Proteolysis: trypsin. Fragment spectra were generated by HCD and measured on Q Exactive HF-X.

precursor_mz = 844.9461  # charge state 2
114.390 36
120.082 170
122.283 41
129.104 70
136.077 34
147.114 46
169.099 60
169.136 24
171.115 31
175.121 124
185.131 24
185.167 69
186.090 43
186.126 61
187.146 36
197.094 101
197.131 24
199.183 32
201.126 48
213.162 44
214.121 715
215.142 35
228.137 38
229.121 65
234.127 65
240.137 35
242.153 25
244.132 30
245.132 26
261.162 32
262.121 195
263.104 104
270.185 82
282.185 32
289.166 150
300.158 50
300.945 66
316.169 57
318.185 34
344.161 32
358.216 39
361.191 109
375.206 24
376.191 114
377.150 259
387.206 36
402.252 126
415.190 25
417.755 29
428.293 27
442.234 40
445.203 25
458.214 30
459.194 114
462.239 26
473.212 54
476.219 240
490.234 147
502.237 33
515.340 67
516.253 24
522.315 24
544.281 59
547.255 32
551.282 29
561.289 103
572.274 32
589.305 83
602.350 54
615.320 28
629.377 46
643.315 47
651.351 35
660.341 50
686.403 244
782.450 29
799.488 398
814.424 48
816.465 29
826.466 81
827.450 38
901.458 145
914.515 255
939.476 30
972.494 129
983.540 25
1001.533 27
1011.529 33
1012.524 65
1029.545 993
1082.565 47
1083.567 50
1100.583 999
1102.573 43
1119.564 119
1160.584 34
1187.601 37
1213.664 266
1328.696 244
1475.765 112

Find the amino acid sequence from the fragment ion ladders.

Since the precursor at m/z 844.9461 has charge 2+, its neutral mass is 1687.878 Da.

y fragments, read from the C-terminus, starting with one water and one proton (19.018):
y1 175.121: +156.103 = R
y2 289.166: +114.045 = N
y3 402.252: +113.086 = L/I
y4 515.340: +113.088 = L/I
y5 629.377: +114.037 = N
y6 686.403: +57.026 = G
y7 799.488: +113.085 = L/I
y8 914.515: +115.027 = D
y9 1029.545: +115.030 = a gap consistent with D
y10 1100.583: +71.038 = A
y11 1213.664: +113.081 = L/I
y12 1328.696: +115.032 = D
y13 1475.765: +147.069 = F
Difference between MH+ and the last y ion: 213.12 = a gap that fits G + R, or N + V (order open)

b ladder (N-terminus first), start = proton (1.007):
b2 214.121: +213.114 = a gap that fits G + R, or N + V (order open)
b3 361.191: +147.070 = F
b4 476.219: +115.028 = D
b5 589.305: +113.086 = L/I
b6 660.341: +71.036 = A

That gives [213.114]FDLA[115.030]DLGNLLNR; these steps do not settle the rest. Read L as L or I.

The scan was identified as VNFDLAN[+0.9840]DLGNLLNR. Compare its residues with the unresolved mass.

213.114 = VN (calculated 213.111)
115.030 = N[+0.9840] (calculated 115.027)
The peptide's calculated mass is 1687.853 Da.

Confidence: 0.99
Labelled peaks:
y(10): 1100.58
y(9): 1029.55
b(2): 214.12
y(7): 799.49
y(11): 1213.66
int. NFD: 377.15
y(8): 914.52
y(6): 686.40
y(12): 1328.70
b(4): 476.22
int. NF: 262.12
imm F: 120.08
y(2): 289.17
int. NFDL: 490.23
y(3): 402.25
y(1): 175.12
b(4)-NH3: 459.19
int. FDL: 376.19
y(13): 1475.77
b(3): 361.19
int. FD: 263.10
b(2)-NH3: 197.09
b(5): 589.31
y(4): 515.34
int. DL: 229.12
y(9)-NH3: 1012.52
int. NF-CO: 234.13
a(2): 186.13
y(10)-H2O+i: 1083.57
int. DLA: 300.16
b(6): 660.34
int. DL-CO: 201.13
b(6)-NH3: 643.32
y(10)-H2O: 1082.57
y(5): 629.38
int. NL: 228.14
y(9)-H2O: 1011.53
b(5)-NH3: 572.27
b(3)-NH3: 344.16
int. LG: 171.12
int. DLAN[+0.9840]: 415.19
int. LA: 185.13